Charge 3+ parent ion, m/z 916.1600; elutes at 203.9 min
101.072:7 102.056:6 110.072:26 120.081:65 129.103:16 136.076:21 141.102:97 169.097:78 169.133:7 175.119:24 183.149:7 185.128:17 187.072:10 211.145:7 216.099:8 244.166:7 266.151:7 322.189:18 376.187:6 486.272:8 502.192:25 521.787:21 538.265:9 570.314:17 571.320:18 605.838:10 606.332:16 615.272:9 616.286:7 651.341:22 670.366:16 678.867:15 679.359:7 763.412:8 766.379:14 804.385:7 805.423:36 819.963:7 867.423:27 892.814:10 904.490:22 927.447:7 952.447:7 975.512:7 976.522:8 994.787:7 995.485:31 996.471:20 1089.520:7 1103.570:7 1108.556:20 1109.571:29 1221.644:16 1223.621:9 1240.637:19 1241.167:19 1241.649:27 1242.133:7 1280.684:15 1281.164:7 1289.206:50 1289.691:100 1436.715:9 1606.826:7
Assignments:
m/z 101.072: imm Q
m/z 102.056: imm E
m/z 110.072: imm H
m/z 120.081: imm F
m/z 141.102: a2
m/z 169.097: b2
m/z 175.119: y1
m/z 183.149: int(PL-CO)
m/z 185.128: int(LA)
m/z 211.145: int(PL)
m/z 216.099: int(SQ)
m/z 266.151: b3
m/z 322.189: y2
m/z 538.265: y4
m/z 570.314: b12^2
m/z 605.838: b13^2
m/z 651.341: y5
m/z 766.379: y6
m/z 867.423: y7
m/z 995.485: y8
m/z 1108.556: y9
m/z 1221.644: y10
m/z 1240.637: y23^2
m/z 1280.684: y24-NH3^2
m/z 1289.206: y24^2
m/z 1436.715: y12
m/z 1606.826: y14
Putative peptide: APPPLAAALAHEAVSQLLQTDLSEFR as its M+1 isotope, medium; APPPLAAALAHEAVSQ(deam)LLQTDLSEFR, very low
The 1 Da shift has two readings: isotope or deamidation.
Species: Homo sapiens

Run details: The origin of the sample is Homo sapiens. Recorded for this sample: material: prostate tissue, formalin-fixed paraffin-embedded; method: Super-SILAC spike-in standard, SAX fractionation, Q Exactive; extract: whole cell protein extract, FASP digest. The protease here was trypsin. Ion dissociation was performed by HCD.